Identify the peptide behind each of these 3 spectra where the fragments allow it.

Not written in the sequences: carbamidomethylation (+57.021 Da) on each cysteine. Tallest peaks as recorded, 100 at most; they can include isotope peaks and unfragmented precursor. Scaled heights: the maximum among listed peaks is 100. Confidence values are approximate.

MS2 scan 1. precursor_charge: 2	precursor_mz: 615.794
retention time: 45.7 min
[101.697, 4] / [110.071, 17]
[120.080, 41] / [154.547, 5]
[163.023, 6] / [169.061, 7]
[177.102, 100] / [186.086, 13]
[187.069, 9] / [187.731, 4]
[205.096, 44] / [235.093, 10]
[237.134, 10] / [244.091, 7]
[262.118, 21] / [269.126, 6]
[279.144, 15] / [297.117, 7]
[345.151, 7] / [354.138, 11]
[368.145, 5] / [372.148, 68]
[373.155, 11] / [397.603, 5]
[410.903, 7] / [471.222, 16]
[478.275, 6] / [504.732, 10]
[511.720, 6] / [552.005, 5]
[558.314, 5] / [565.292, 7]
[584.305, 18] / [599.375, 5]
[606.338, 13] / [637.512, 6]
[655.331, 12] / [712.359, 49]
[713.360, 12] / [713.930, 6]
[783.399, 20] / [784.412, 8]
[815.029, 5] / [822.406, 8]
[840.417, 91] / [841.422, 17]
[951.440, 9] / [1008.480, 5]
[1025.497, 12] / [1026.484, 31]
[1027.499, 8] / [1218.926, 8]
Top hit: GFGQ[Deamidated]GAGALVHSE
Est. probability: 55%
Could also be: GFGQGAGALVHSE isolated at M+1, 35%
Interpreted peaks, taking the likeliest candidate:
y2: 235.093
y3: 372.148
y4: 471.222
y5: 584.305
y6: 655.331
y7: 712.359
y8: 783.399
y9: 840.417
y11: 1026.484
b2: 205.096
b3: 262.118
y3-H2O: 354.138
y9-H2O: 822.406
y10-H2O: 951.440
y11-H2O: 1008.480
y11-H2O²⁺: 504.732
a2: 177.102
int. GAG: 186.086
int. GQ[Deamidated]: 187.069
int. VH: 237.134
int. GQ[Deamidated]G: 244.091
imm(H): 110.071
imm(F): 120.080
y3+i: 373.155
y7+i: 713.360
y9+i: 841.422

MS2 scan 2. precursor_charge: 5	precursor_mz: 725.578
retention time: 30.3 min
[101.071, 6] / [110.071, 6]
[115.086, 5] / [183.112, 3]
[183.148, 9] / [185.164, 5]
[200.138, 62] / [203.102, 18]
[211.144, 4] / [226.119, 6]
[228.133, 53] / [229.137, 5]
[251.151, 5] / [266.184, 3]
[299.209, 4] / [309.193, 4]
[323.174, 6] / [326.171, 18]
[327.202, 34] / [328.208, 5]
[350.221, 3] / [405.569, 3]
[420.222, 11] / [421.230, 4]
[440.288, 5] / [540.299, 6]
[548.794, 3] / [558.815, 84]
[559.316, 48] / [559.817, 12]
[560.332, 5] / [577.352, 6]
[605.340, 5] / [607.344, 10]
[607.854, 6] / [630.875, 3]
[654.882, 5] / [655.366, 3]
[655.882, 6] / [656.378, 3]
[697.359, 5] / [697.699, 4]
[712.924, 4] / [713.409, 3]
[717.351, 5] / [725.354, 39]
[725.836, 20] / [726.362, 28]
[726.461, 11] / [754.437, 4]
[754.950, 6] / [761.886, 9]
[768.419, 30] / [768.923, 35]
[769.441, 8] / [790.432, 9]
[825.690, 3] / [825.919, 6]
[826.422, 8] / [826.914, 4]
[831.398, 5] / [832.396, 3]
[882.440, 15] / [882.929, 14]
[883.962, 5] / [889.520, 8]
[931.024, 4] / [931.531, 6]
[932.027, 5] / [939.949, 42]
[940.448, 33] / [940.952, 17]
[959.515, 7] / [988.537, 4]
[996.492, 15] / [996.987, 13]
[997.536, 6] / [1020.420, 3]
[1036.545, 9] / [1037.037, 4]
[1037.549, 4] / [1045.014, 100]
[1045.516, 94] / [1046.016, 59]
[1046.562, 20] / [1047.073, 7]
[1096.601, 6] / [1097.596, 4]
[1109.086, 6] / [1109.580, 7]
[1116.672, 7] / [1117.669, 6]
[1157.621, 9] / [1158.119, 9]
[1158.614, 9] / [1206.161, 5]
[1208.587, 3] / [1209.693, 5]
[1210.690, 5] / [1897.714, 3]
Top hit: NLVLHSARPGAPPPQPLDLQHRAQAGANTRPCPS
Est. probability: 90%
Theoretical neutral mass: 3622.8651 Da; Bond coverage: 12 of 33
Interpreted peaks:
y2: 203.102
y16²⁺: 882.440
y17²⁺: 939.949
y18²⁺: 996.492
y19²⁺: 1045.014
b2: 228.133
b3: 327.202
b4: 440.288
b5: 577.352
b11²⁺: 558.815
b12²⁺: 607.344
b13²⁺: 655.882
b15²⁺: 768.419
b18²⁺: 931.024
b3-H2O: 309.193
a2: 200.138
a3: 299.209
int. PL-CO: 183.148
int. PL: 211.144
int. PQ: 226.119
int. LH: 251.151
int. PLD: 326.171
int. PPPQ: 420.222
imm(Q): 101.071
imm(H): 110.071
b2+i: 229.137
b3+i: 328.208
b11²⁺+i: 559.316
b11²⁺+2i: 559.817
b15²⁺+i: 768.923
b18²⁺+i: 931.531
b18²⁺+2i: 932.027
y17²⁺+i: 940.448
y17²⁺+2i: 940.952
y18²⁺+i: 996.987
y19²⁺+i: 1045.516
y19²⁺+2i: 1046.016

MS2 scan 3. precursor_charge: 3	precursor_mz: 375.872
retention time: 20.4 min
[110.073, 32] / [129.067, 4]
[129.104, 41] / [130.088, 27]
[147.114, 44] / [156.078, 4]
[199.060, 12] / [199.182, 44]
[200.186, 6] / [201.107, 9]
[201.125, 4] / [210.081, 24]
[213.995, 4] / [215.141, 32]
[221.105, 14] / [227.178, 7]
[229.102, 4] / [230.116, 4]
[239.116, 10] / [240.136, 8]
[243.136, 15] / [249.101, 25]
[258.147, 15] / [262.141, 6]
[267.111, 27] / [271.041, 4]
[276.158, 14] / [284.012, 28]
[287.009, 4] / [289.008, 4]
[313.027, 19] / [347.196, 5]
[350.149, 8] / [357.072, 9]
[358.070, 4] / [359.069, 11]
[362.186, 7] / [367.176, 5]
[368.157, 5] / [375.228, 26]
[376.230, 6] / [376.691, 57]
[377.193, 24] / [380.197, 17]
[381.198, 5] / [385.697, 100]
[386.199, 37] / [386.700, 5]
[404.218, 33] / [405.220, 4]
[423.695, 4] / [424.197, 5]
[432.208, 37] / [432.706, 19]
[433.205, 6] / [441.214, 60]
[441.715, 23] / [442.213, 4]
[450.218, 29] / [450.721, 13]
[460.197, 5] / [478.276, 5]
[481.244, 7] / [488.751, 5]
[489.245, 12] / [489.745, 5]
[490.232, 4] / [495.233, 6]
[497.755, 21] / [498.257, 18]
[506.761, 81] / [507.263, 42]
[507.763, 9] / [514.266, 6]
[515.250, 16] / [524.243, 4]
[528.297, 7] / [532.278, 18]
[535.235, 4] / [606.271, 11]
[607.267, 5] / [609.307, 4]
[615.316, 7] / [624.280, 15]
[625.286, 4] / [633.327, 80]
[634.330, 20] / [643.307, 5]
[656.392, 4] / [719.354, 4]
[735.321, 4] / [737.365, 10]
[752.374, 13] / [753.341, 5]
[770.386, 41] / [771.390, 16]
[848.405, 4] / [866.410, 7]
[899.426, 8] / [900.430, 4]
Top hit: ILEHTQGAEK
Est. probability: 99%
Theoretical neutral mass: 1124.5826 Da; Bond coverage: 9 of 9
Interpreted peaks:
y1: 147.114
y2: 276.158
y3: 347.196
y4: 404.218
y5: 532.278
y6: 633.327
y7: 770.386
y7²⁺: 385.697
y8: 899.426
y8²⁺: 450.218
y9²⁺: 506.761
b2: 227.178
y1-H2O: 129.104
y1-NH3: 130.088
y2-H2O: 258.147
y5-H2O: 514.266
y5-NH3: 515.250
y6-H2O: 615.316
y7-H2O: 752.374
y8-H2O²⁺: 441.214
y9-H2O²⁺: 497.755
b9-H2O²⁺: 481.244
a2: 199.182
int. GA: 129.067
int. LE-CO: 215.141
int. HT-H2O: 221.105
int. TQ: 230.116
int. HT: 239.116
int. LE: 243.136
int. EH-H2O: 249.101
int. EH: 267.111
int. EHT-H2O: 350.149
int. LEH-H2O: 362.186
int. HTQ: 367.176
int. EHT: 368.157
int. LEH: 380.197
int. HTQG: 424.197
imm(H): 110.073
a2+i: 200.186
int. LEH+i: 381.198
y7²⁺+i: 386.199
y7²⁺+2i: 386.700
y4+i: 405.220
y8-H2O²⁺+i: 441.715
y8-H2O²⁺+2i: 442.213
y8²⁺+i: 450.721
y9-H2O²⁺+i: 498.257
y9²⁺+i: 507.263
y9²⁺+2i: 507.763
y6+i: 634.330
y7+i: 771.390
y8+i: 900.430

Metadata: Derived from Homo sapiens. Fragmentation technique: HCD.